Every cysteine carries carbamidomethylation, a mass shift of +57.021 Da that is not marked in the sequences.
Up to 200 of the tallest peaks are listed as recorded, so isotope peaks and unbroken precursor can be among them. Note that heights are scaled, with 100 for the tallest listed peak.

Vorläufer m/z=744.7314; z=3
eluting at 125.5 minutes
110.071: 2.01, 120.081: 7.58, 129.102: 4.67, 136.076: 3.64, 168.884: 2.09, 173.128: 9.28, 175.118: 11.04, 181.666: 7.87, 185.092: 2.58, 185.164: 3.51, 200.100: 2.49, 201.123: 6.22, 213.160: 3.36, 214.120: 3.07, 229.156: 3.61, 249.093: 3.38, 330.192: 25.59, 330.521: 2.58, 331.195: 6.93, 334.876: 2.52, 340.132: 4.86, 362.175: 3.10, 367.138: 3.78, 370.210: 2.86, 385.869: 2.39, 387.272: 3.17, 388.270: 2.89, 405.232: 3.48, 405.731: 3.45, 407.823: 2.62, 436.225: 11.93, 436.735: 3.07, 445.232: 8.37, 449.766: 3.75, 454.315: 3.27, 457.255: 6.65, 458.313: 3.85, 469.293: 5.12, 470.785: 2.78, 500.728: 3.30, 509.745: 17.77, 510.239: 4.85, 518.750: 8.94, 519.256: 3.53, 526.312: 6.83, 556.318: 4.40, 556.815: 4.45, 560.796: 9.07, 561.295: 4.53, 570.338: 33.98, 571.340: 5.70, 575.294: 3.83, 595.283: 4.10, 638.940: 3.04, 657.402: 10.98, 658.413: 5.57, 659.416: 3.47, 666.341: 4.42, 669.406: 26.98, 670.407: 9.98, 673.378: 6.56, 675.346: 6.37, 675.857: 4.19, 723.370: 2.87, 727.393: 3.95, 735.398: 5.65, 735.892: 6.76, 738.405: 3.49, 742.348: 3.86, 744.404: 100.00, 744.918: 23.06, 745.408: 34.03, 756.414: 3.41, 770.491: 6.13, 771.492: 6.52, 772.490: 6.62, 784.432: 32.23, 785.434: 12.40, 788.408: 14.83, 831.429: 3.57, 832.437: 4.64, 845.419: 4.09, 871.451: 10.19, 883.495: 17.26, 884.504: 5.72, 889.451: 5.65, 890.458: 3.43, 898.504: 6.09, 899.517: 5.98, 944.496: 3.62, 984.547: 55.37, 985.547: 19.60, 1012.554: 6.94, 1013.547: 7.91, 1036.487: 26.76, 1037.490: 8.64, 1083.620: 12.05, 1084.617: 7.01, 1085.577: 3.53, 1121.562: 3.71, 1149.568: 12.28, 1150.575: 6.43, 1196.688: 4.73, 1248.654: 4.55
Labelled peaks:
y1+ +R	175.12
y6+	570.34
y7+ +V	669.41
y8+ +D	784.43
y9+ +V	883.50
y10+ +T	984.55
y11+ +V	1083.62
y12+ +L	1196.69
b5+	469.29
b6+ +G	526.31
b7+ +F	673.38
b8+ +D	788.41
b9+ +T	889.45
b9++	445.23
b10+ +M[Oxidation]	1036.49
b10++	518.75
b11+ +L	1149.57
b11++	575.29
b12+ +V	1248.65
b13++ +T	675.35
y16-NH3++	845.42
y19-H2O++	944.50
b2-NH3++	120.08
b9-H2O+	871.45
b9-H2O++	436.23
b10-H2O++	509.75
b10-NH3++	510.24
b11-CH4SO+	1085.58
b13-H2O++	666.34
internal VT-CO	173.13
internal LV-CO	185.16
internal VT	201.12
internal LV	213.16
internal AAA	214.12
internal TM[Oxidation]	249.09
internal TM[Oxidation]L	362.18
b10++ M+1	519.26
y6+ M+1	571.34
y7+ M+1	670.41
y8+ M+1	785.43
y9+ M+1	884.50
b9+ M+1	890.46
y10+ M+1	985.55
b10+ M+1	1037.49
y11+ M+1	1084.62
b11+ M+1	1150.58
Proposed peptide: RVAAAGFDTM[Oxidation]LVTVDVPVAGAR (prob. 99%)
Error: -0.4 ppm
Explained intensity: 54%
Backbone bonds with an ion: 13 of 21
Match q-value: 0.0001
Protein match: Putative L-lactate dehydrogenase (lldD, P9WND5)
Position in protein: 175-196
Taxon: Mycobacterium tuberculosis
Order taken from the database: R1-A5, P17-A21

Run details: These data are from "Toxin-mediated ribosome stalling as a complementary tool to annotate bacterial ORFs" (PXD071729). Species: Mycobacterium tuberculosis H37Rv. Digestion protease: trypsin. The instrument was Orbitrap Eclipse.